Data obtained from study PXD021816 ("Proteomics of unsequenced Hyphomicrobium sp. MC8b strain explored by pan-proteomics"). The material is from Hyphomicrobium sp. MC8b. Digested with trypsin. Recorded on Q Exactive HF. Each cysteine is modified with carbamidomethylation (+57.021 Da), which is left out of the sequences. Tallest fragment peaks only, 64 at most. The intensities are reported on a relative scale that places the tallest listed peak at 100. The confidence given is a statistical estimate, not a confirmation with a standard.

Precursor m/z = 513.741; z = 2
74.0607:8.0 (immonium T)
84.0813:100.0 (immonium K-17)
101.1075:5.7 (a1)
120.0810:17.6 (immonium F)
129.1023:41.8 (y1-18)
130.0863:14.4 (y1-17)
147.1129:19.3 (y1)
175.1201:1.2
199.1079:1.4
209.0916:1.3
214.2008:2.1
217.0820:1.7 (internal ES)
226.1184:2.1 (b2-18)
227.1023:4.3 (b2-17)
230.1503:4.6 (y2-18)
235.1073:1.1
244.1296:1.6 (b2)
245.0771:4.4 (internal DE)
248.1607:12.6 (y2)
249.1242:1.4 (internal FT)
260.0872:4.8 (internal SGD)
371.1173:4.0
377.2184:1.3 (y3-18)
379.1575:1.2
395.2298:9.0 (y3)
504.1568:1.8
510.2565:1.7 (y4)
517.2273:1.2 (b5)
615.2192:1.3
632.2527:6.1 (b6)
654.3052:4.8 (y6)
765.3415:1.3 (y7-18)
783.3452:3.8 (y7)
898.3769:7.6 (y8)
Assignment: KDESGDFTK [99%]
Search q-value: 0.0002 | Protein: Histidine--tRNA ligase (hisS, A0A1I7NLC5) | Neutral mass: 1025.467 Da | Residues the ladder does not order: S4-G5